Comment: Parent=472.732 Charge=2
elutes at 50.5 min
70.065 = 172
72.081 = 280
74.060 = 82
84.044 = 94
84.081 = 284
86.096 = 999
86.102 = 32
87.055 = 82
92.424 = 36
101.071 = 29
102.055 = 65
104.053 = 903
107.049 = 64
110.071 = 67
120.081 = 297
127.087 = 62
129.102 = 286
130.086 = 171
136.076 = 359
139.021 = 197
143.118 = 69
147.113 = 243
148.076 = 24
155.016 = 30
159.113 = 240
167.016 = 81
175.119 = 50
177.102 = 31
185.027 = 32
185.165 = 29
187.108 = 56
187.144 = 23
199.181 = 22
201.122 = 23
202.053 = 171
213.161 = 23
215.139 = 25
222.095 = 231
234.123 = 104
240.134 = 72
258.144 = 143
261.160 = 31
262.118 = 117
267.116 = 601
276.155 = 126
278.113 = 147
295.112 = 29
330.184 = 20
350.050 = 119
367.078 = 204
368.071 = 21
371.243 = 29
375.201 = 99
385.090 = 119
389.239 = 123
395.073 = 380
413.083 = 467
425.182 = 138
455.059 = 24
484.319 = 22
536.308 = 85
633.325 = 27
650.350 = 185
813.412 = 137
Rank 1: MYNFLEK
Conf.: high
Mods: none
Theoretical neutral mass: 943.4473 Da
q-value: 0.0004
Stretches of unproven order: none
Peaks accounted for:
ion	m/z
Imm-E-18	84.044
Imm-K-17	84.081
Imm-L/I	86.096
Imm-N	87.055
Imm-E	102.055
Imm-M	104.053
Imm-F	120.081
y1-18	129.102
y1-17	130.086
Imm-Y	136.076
y1	147.113
internal NF-28	234.123
y2-18	258.144
internal FL	261.160
internal NF	262.118
a2	267.116
y2	276.155
internal YN	278.113
b2	295.112
internal NFL	375.201
y3	389.239
internal YNF	425.182
y4	536.308
y5-17	633.325
y5	650.350
y6	813.412

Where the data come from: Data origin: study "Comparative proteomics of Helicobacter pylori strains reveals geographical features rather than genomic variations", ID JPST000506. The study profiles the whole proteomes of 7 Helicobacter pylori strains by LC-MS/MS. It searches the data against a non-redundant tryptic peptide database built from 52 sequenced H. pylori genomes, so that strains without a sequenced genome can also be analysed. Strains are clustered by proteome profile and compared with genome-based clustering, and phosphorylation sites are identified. Sample details: organism: Helicobacter pylori. Digestion enzyme: trypsin.